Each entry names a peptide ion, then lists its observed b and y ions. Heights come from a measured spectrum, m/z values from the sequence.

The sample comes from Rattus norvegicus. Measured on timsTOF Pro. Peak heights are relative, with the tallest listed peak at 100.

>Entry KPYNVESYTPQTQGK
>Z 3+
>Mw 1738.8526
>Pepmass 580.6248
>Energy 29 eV
M/Z,I,assignment
329.680,50,y6++
332.193,29,y3
433.241,18,y4
461.735,41,y8++
503.261,30,b4
541.761,56,b9++
561.299,21,y5
602.330,11,b5
654.317,42,b11++
658.352,100,y6
731.372,21,b6
759.400,32,y7
818.404,62,b7
981.468,11,b8
1009.495,50,y9
1082.515,19,b9
END

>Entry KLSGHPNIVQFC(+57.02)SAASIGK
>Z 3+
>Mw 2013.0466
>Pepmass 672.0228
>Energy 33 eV
M/Z,I,assignment
204.134,44,y2
424.243,100,b8++
523.299,19,b5
546.325,44,y6
633.357,29,y7
734.394,52,b7
793.387,19,y8
847.478,20,b8
940.456,49,y9
946.547,11,b9
1068.514,22,y10
END

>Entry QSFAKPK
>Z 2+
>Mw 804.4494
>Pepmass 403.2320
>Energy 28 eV
M/Z,I,assignment
244.166,60,y2
372.261,99,y3
443.298,100,y4
590.366,99,y5
659.351,46,b6
677.398,85,y6
END

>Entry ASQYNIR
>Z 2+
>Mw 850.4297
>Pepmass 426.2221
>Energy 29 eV
M/Z,I,assignment
402.246,6,y3
565.309,100,y4
677.325,13,b6
693.368,52,y5
780.400,18,y6
END

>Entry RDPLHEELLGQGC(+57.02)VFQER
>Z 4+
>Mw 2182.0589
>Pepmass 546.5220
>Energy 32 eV
M/Z,I,assignment
272.135,64,b2
310.169,52,b5++
374.690,96,b6++
432.220,68,y3
439.212,75,b7++
482.272,32,b4
495.754,48,b8++
552.296,42,b9++
579.289,100,y4
580.807,44,b10++
619.331,32,b5
644.836,21,b11++
673.347,61,b12++
678.357,93,y5
748.374,28,b6
838.388,56,y6
877.416,48,b7
895.409,28,y7
990.500,56,b8
1103.584,27,b9
1160.606,17,b10
END

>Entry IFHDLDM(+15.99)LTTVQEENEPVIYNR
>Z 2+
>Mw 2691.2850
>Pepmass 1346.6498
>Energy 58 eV
M/Z,I,assignment
398.219,100,b3
513.246,30,b4
626.330,16,b5
741.357,25,b6
761.430,34,y6
1001.476,43,b8
1004.516,41,y8
1133.559,33,y9
1302.640,39,b11
END

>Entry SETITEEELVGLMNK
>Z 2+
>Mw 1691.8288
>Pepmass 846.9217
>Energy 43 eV
M/Z,I,assignment
217.082,26,b2
261.156,38,y2
318.130,63,b3
392.196,60,y3
431.214,35,b4
505.280,19,y4
532.261,34,b5
562.302,95,y5
661.304,25,b6
661.370,100,y6
774.454,57,y7
790.346,28,b7
903.497,48,y8
919.389,16,b8
1032.473,15,b9
1032.539,35,y9
1131.542,3,b10
1161.582,20,y10
1188.563,16,b11
1262.630,43,y11
1301.647,29,b12
1375.714,21,y12
1432.688,11,b13
1476.761,22,y13
END

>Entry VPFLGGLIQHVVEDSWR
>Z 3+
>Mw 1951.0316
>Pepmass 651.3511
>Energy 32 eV
M/Z,I,assignment
448.230,100,y3
692.300,30,y5
791.368,32,y6
804.928,75,y14++
878.462,18,y15++
926.989,58,y16++
1027.496,37,y8
END

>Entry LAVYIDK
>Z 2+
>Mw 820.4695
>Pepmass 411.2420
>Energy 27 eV
M/Z,I,assignment
262.140,65,y2
375.224,37,y3
447.260,19,b4
538.287,97,y4
637.356,63,y5
708.393,100,y6
END

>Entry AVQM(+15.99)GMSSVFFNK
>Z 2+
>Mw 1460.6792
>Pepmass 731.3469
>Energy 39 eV
M/Z,I,assignment
261.156,62,y2
299.171,46,b3
408.224,100,y3
503.228,49,b5
555.293,58,y4
654.361,35,y5
741.393,19,y6
828.425,14,y7
907.401,29,b9
959.466,28,y8
1016.487,31,y9
1054.470,33,b10
1163.522,53,y10
1201.538,6,b11
1291.581,19,y11
END

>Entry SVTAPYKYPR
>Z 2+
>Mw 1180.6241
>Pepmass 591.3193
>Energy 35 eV
M/Z,I,assignment
288.155,59,b3
435.235,45,y3
456.245,90,b5
563.330,37,y4
726.393,6,y5
747.404,33,b7
823.446,100,y6
894.483,38,y7
995.531,38,y8
END

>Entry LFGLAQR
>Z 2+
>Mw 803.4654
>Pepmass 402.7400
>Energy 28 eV
M/Z,I,assignment
318.181,18,b3
374.215,35,y3
487.299,24,y4
544.320,100,y5
691.389,54,y6
END

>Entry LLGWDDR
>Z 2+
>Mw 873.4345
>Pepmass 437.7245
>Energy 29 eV
M/Z,I,assignment
290.146,53,y2
405.173,29,y3
591.252,49,y4
648.274,100,y5
761.358,59,y6
END